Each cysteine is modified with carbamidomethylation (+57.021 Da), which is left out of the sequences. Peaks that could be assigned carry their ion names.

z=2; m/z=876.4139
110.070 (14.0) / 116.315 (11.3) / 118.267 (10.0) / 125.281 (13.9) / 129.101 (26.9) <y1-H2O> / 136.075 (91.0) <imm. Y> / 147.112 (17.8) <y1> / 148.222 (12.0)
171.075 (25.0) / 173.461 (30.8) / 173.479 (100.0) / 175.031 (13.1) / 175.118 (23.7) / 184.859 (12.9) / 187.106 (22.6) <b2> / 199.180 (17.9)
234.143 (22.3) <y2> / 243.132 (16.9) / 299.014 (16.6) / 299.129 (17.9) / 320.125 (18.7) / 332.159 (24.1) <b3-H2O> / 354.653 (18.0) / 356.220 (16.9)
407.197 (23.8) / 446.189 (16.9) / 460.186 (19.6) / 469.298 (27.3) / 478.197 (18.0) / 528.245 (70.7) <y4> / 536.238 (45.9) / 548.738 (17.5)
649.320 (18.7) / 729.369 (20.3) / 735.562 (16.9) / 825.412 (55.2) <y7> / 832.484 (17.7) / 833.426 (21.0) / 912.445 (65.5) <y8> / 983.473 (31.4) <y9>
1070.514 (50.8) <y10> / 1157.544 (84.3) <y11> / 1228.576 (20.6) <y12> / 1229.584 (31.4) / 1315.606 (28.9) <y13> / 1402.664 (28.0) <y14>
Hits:
- VSYSSASSASPSIYMSK | 0.99
Calculated mass: 1750.8084 Da
Precursor error: +2.8 ppm
Bond coverage: 12 of 16
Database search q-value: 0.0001
Measured neutral mass: 1750.813 Da
Residues the ladder does not order: V1-S2, P11-I13, Y14-M15

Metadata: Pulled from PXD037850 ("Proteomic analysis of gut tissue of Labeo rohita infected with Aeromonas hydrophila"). The sample comes from Labeo rohita. SDS lysis, FASP trypsin digestion, C18 tip cleanup; 1 ug peptides on Easy-nLC 1200 with Orbitrap Fusion, 120 min gradient, DDA, label-free quantification. Sample details: material: intestine tissue; treatment: vehicle (PBS injection); time: 48 hours post infection. Proteins were subjected to digestion with trypsin. Run on Orbitrap Fusion, fragmented with HCD.